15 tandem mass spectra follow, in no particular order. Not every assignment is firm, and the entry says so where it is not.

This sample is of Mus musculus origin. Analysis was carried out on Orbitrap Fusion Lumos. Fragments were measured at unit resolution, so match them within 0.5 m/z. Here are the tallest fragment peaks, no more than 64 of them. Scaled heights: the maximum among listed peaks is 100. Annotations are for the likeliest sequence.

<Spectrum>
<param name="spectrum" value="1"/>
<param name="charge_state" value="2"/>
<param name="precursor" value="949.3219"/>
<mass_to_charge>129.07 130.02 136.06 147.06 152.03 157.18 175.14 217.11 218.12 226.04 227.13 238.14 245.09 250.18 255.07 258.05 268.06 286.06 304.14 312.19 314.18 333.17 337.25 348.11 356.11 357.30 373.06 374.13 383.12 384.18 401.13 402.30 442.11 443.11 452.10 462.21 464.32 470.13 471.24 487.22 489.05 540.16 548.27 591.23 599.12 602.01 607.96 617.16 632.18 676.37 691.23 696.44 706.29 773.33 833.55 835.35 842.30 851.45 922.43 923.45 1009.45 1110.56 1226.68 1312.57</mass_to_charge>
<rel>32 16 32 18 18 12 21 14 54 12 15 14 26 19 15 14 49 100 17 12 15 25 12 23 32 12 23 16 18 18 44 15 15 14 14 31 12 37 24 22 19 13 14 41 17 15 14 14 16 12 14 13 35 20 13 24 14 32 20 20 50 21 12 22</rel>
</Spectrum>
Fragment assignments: b3-18 (286.06), y2 (218.12), y9 (1009.45), b4-18 (401.13), y5 (591.23), y6 (706.29), y1-18 (129.07), y4 (462.21), y3 (333.17), y7 (835.35), y12 (1312.57), y10 (1110.56), b2 (175.14), y8 (922.43), a2 or y1 (147.06), b3 (304.14), b4-18 iso1 (402.30), b2-18 (157.18)
Peptide: SSEDS(ph)SDTSSEDEEDAK (confidence 40%) or SSEDSS(ph)DTSSEDEEDAK (confidence 25%) or SS(ph)EDSSDTSSEDEEDAK (confidence 20%) or S(ph)SEDSSDTSSEDEEDAK (confidence 10%)
Positional isomers that this scan does not fully resolve.

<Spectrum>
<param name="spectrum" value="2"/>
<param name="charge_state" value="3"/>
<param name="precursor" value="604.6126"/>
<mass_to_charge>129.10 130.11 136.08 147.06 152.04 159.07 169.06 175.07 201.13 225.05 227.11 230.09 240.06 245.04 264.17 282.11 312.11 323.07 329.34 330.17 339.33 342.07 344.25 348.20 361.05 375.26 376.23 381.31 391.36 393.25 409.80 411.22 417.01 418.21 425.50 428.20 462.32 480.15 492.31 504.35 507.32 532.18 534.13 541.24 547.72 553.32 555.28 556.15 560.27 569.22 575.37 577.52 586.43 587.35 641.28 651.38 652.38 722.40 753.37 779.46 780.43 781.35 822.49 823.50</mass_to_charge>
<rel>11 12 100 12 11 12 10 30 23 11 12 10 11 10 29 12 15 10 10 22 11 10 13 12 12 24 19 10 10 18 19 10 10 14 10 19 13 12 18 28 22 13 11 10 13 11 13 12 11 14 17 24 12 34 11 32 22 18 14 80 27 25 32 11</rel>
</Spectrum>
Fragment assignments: y7 (779.46), y5 (651.38), b8-98 (822.49), y1 (175.07), b3-18 (264.17), y4 (504.35), y7 iso1 (780.43), y3 (375.26), b4-18 (393.25), y6 (722.40), b3 (282.11), b8-98 iso1 (823.50), b4 (411.22)
Peptide: SPPES(ph)LNDLGAFESLR (confidence 60%) or S(ph)PPESLNDLGAFESLR (confidence 35%)
Positional isomers that this scan does not fully resolve.

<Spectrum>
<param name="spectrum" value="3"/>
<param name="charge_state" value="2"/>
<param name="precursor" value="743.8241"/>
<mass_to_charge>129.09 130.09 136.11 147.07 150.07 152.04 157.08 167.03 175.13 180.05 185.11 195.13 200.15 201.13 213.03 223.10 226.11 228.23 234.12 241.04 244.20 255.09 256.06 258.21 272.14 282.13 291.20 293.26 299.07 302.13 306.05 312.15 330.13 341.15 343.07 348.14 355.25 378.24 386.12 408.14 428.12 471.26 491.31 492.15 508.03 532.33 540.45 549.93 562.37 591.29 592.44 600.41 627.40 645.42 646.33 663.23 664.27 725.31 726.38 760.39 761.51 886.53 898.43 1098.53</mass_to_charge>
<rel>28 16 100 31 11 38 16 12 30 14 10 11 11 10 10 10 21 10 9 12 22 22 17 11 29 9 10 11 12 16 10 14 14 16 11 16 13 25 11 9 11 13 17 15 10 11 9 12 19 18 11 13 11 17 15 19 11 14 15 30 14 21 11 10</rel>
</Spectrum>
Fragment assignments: a2 or y1 (147.07), y8 (760.39), b2 (175.13), y1-18 (129.09), y4 (378.24), y10-98 (886.53), y6 (562.37), y5 (491.31), y7-18 (645.42), b2-18 (157.08), b8-98 (726.38), y8 iso1 (761.51), y11^2+ (549.93), b10-98 (898.43), a6 (532.33), y3 (291.20), y11 or b12-98 (1098.53), y2 (234.12)
Peptide: SSVDNGS(ph)PTALSGSK (confidence 98%)
Error: -0.8 ppm
Explained intensity: 31%

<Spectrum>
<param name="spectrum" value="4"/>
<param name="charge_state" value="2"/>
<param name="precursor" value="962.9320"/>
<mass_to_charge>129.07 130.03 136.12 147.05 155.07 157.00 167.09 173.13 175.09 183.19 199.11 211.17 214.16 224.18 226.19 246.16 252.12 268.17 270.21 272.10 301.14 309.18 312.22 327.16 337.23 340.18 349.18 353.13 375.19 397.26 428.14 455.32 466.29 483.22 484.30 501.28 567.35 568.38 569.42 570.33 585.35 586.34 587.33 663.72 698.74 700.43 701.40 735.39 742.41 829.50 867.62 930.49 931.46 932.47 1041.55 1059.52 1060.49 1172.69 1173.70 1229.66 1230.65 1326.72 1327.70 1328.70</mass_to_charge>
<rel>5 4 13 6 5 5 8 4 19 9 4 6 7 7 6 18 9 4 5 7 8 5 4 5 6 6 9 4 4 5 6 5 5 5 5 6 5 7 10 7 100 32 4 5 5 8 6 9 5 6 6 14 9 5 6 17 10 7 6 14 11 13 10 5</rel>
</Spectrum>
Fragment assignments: y5 (585.35), y5 iso1 (586.34), y1 or b2 (175.09), y2 (246.16), y9 (1059.52), y8 (930.49), y11 (1229.66), y12 (1326.72), y11 iso1 (1230.65), y9 iso1 (1060.49), y12 iso1 (1327.70), b8-18 (735.39), y8 iso1 (931.46), b4-18 (301.14), y6 (700.43), b3-18 (214.16), y5-17 (568.38), y10 (1172.69), y10 iso1 (1173.70), a2 (147.05), y7 (829.50), y9-18 (1041.55), b6-98 (501.28), y5-18 (567.35), b2-18 (157.00), y3 (375.19)
Peptide: SSGSLS(ph)PGLETEDPLEAR (confidence 70%) or SSGS(ph)LSPGLETEDPLEAR (confidence 10%) or S(ph)SGSLSPGLETEDPLEAR (confidence 10%) or SS(ph)GSLSPGLETEDPLEAR (confidence 10%)
Positional isomers that this scan does not fully resolve.

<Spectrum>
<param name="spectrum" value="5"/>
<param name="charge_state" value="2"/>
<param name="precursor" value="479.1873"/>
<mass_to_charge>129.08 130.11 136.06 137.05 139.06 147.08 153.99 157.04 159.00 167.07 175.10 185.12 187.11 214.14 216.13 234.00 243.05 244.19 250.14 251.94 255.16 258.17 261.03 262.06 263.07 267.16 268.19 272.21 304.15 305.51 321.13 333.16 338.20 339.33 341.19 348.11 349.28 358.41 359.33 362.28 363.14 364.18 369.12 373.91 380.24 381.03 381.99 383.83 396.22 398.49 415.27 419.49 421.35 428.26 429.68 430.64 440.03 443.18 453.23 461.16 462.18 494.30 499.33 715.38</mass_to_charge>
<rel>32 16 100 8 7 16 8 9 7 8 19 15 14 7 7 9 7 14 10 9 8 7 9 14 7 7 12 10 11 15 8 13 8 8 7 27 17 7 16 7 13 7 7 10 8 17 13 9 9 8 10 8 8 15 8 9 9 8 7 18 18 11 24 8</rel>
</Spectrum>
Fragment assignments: none made
Peptide: no reliable match

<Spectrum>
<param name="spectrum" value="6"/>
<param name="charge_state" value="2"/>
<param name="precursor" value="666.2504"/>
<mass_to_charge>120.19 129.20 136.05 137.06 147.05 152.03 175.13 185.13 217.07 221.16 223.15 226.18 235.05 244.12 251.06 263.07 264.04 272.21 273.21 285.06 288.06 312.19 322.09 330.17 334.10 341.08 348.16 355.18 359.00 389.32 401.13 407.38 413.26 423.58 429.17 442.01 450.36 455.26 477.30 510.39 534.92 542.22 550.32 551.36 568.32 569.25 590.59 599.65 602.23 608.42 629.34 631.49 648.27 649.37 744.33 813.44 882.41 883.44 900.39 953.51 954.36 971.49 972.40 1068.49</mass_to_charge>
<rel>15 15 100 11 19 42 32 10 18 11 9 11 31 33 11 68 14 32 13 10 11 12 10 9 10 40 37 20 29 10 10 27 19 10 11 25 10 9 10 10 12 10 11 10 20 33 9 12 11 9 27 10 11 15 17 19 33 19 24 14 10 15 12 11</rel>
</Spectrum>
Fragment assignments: b2 (263.07), y1 (175.13), a2 (235.05), y5 (629.34), y7-98^2+ (407.38), y8-98 (900.39), y3 (413.26), y7-98 (813.44), y6 (744.33), y9-98 (971.49), y2 (312.19), y4 (542.22), b3 (334.10)
Peptide: FDASS(ph)DSETHR (confidence 90%) or FDAS(ph)SDSETHR (confidence 10%)
Positional isomers that this scan does not fully resolve.
Error: +2.7 ppm
Explained intensity: 26%

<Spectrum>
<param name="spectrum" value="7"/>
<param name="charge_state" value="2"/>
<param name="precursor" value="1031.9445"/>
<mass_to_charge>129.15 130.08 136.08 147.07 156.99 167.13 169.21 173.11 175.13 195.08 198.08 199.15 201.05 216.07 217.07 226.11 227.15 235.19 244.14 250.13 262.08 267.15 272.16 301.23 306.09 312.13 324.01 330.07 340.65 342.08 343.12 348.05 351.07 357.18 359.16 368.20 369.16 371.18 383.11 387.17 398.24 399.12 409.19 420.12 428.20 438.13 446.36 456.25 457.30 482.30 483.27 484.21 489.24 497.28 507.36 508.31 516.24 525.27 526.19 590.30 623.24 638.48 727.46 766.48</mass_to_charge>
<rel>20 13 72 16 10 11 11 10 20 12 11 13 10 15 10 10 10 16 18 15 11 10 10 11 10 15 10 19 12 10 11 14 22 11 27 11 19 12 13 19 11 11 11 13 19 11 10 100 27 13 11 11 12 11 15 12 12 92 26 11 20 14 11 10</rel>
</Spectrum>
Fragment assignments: none made
Peptide: no peptide assigned

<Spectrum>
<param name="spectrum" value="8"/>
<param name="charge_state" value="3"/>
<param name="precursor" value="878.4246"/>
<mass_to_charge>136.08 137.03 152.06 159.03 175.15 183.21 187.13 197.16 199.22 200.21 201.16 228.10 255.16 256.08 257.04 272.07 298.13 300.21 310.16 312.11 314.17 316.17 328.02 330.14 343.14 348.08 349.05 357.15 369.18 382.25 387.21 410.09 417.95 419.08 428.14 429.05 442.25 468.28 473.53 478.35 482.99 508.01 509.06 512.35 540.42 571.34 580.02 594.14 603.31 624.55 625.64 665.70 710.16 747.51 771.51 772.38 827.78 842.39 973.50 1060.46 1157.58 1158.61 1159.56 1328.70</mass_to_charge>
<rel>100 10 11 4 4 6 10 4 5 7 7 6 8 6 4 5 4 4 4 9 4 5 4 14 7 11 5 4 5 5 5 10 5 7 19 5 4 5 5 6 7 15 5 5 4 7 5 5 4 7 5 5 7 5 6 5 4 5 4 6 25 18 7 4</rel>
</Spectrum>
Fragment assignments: none made
Peptide: unknown

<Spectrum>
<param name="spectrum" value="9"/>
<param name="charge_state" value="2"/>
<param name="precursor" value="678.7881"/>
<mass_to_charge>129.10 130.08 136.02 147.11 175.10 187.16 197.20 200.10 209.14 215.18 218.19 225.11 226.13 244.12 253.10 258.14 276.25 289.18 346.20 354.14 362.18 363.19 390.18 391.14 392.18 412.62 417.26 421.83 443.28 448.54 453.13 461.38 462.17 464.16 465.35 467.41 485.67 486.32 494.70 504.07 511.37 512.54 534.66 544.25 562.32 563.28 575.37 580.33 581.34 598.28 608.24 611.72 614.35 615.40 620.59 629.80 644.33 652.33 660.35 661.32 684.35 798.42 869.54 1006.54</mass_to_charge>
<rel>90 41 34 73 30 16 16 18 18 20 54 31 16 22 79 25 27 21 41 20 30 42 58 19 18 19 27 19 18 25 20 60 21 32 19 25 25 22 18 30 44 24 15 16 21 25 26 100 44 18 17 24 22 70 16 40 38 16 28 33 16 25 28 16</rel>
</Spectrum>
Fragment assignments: y1-18 (129.10), y1 (147.11), b6 (461.38), b5 (390.18), a3 (218.19), parent-98^2+ (629.80), y4 (504.07), a5 (362.18), y9-98 (869.54), y2 (276.25), y5 (575.37), y2-18 (258.14), y8-98 (798.42), y6-18 (614.35), y4-18 (486.32), b6-18 (443.28), b9-98 (684.35)
Peptide: ASSSGAS(ph)PGALDEK (confidence 98%)
Error: +0.8 ppm
Explained intensity: 33%

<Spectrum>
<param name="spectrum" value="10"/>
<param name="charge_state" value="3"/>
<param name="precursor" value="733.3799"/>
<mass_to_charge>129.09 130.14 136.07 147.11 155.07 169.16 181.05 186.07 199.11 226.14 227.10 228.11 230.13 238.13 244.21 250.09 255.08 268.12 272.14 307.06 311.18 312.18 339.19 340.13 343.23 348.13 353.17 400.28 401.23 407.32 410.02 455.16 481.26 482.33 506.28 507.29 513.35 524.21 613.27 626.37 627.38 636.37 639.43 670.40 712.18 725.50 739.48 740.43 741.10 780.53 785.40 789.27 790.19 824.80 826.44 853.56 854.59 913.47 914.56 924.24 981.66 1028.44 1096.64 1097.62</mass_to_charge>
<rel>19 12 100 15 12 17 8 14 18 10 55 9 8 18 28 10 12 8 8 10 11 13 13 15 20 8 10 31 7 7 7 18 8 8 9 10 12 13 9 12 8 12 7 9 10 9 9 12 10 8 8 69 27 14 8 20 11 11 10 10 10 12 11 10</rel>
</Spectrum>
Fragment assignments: y16^2+ (789.27), b5-98^2+ (227.10), y4 (400.28), y3 (343.23), y9 (853.56), y1-18 (129.09), y1 (147.11), b2 (186.07), y17^2+ (824.80), b6-98 (524.21), y6 (626.37), b3-98 (255.08), y5 (513.35), y15^2+ (740.43), y11 (1096.64), y9 iso1 (854.59), y14^2+ (712.18), b3 (353.17), y10 (981.66), y7 (725.50), y4 iso1 (401.23)
Peptide: GQS(ph)PTAPGPTKDQGAVLLGPVK (confidence 95%)
Error: +1.6 ppm
Explained intensity: 40%

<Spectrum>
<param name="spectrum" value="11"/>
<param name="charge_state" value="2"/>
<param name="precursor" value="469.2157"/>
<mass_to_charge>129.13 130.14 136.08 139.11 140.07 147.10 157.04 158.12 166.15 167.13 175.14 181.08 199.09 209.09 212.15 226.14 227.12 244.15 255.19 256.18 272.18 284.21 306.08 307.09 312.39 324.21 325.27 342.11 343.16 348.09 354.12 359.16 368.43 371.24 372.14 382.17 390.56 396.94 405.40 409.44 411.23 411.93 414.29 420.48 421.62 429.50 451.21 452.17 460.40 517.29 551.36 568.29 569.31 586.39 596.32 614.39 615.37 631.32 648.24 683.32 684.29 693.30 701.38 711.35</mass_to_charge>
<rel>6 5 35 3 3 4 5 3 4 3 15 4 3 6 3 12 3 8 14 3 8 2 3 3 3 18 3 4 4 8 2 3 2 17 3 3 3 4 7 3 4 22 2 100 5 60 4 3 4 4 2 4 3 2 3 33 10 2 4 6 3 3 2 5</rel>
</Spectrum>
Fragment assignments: parent-98^2+ (420.48), y6 (614.39), b2 (324.21), y1 (175.14), y2-17 (255.19), b2-98 (226.14), y6 iso1 (615.37), y2 (272.18), a1 (129.13), y7-98 (683.32), b6-98 (568.29), y5 (517.29), y6-18 (596.32), b2-17 (307.09), y3 (359.16), y7-98 iso1 (684.29), b2-18 (306.08)
Peptide: RS(ph)PSASPR (confidence 98%)
Error: -1.1 ppm
Explained intensity: 46%

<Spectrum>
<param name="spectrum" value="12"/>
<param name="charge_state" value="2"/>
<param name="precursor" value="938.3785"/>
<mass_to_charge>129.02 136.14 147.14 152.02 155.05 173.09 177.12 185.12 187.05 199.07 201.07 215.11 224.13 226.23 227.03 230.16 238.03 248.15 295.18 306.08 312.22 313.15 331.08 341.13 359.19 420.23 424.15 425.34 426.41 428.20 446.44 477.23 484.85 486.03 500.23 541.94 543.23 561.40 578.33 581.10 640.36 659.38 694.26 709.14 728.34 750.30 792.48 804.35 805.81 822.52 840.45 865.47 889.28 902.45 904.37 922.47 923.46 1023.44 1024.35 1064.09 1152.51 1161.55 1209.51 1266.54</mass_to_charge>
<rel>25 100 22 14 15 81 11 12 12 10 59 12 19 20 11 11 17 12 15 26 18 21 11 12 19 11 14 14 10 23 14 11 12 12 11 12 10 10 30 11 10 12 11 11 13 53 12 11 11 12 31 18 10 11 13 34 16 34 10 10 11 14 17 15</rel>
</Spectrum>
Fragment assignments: a2 (173.09), b2 (201.07), y7 (750.30), y10 (1023.44), y9 (922.47), y5 (578.33), y1 (147.14), y8 (865.47), y12 (1209.51), y9 iso1 (923.46), y13 (1266.54), b4-18 (425.34), y9-18 (904.37), y2 (248.15), y11 (1152.51), y2-18 (230.16), y10 iso1 (1024.35)
Peptide: TVLES(ph)GGETGDGDNDTTK (confidence 95%)
Error: +0.3 ppm
Explained intensity: 38%

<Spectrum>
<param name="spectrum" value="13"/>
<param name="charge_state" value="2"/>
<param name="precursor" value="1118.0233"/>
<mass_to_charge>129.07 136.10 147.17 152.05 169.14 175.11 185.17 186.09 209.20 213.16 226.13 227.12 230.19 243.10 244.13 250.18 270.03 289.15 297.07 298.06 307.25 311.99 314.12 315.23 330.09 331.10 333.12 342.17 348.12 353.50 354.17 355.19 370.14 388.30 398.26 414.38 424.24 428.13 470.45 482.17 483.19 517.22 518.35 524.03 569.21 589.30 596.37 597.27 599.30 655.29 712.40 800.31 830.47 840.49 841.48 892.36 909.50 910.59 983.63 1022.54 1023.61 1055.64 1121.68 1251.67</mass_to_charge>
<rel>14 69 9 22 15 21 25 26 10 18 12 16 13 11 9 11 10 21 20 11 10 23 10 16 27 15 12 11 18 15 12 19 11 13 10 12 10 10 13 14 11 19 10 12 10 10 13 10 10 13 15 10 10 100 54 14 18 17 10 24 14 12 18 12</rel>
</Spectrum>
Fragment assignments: none made
Peptide: unknown

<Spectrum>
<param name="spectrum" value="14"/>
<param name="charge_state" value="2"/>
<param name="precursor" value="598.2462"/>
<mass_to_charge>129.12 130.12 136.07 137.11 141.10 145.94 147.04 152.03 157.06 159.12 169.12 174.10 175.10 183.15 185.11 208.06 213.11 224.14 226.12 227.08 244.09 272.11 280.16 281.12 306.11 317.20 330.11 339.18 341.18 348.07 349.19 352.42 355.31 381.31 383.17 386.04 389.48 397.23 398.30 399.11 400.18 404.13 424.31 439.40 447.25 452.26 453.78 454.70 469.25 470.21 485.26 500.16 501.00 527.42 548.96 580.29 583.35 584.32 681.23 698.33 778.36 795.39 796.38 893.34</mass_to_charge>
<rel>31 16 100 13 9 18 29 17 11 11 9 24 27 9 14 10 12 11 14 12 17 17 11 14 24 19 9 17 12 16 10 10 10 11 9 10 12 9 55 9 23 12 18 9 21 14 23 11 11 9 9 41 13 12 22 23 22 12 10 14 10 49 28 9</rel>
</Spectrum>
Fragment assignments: y7-98 or b7-98 (795.39), y1-18 (129.12), y1 (147.04), b1 (174.10), b3 or y3 (400.18), y5-98 (583.35), a1 (145.94), y6-98 or b6-98 (698.33), y4-98 (469.25), y5 (681.23), y6-18 or b6-18 (778.36), b7 or y7 (893.34)
Peptide: (ac)-MEPDNS(ph)PRK (confidence 98%)
Error: +3.2 ppm
Explained intensity: 22%

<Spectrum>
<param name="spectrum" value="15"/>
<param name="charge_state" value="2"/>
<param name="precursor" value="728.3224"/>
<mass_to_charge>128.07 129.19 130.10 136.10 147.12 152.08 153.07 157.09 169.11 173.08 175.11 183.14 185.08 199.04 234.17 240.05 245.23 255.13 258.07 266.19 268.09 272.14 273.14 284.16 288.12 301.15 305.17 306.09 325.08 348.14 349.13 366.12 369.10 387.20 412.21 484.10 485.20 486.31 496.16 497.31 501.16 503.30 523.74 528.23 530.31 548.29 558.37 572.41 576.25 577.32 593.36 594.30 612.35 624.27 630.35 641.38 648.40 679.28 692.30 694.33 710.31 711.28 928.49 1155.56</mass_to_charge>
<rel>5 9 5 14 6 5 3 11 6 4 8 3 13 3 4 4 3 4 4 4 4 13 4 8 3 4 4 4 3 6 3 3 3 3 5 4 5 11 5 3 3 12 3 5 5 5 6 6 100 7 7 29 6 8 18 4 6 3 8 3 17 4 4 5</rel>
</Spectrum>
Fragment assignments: b2 (185.08), y5 (503.30), y5-17 (486.31), a2 (157.09), y1-18 (129.19), b3 (284.16), y1 (147.12), y6-98 (572.41), b4 (412.21), y5-18 (485.20), y3 (305.17), y2 (234.17), b3-18 (266.19), y3-17 (288.12)
Peptide: SPVQSAESS(ph)PTASK (confidence 85%) or SPVQSAES(ph)SPTASK (confidence 10%)
Positional isomers that this scan does not fully resolve.
Error: +0.8 ppm
Explained intensity: 20%